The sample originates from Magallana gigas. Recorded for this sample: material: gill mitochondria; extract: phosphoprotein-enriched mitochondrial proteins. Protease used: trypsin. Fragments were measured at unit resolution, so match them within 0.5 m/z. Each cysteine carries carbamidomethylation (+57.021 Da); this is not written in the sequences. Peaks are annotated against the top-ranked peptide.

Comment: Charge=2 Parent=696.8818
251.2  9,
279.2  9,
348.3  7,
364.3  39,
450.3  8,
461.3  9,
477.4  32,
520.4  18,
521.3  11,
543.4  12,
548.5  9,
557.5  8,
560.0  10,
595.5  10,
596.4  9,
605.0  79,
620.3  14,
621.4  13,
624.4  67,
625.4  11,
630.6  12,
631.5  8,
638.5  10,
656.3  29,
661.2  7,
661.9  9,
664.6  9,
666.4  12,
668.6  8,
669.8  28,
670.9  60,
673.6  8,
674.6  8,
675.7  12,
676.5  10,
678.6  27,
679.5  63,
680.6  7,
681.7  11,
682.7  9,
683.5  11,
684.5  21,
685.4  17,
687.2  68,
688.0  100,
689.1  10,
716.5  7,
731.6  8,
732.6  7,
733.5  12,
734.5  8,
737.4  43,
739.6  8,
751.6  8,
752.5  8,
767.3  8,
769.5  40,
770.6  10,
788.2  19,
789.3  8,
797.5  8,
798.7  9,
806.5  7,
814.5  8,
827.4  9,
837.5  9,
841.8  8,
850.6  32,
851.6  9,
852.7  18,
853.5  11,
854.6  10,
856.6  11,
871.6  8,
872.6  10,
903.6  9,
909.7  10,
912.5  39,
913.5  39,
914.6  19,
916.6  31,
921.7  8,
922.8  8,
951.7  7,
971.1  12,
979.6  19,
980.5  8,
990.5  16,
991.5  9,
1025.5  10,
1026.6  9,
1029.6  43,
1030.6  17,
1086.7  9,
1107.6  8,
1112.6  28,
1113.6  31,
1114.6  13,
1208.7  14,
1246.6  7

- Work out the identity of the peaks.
  364.3 -> y(3) +GCK; 477.4 -> y(4) +L; 624.4 -> y(5) +F; 737.4 -> y(6) +L; 850.6 -> y(7) +L; 979.6 -> y(8) +E; 1107.6 -> y(9) +Q; 1208.7 -> y(10) +T; 605.0 -> y(10)++; 543.4 -> b(5); 656.3 -> b(6) +L; 769.5 -> b(7) +L; 916.6 -> b(8) +F; 1029.6 -> b(9) +L; 1086.7 -> b(10) +G; 1246.6 -> b(11) +C; 638.5 -> b(6)-H2O; 751.6 -> b(7)-H2O; 688.0 -> precursor-H2O++; 625.4 -> y(5) iso1; 770.6 -> b(7) iso1; 851.6 -> y(7) iso1; 980.5 -> y(8) iso1; 1030.6 -> b(9) iso1

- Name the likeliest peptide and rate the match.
  AITQELLFLGCK
Match probability: 99%

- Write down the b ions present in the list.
  b5, b6, b7, b8, b9, b10 and b11.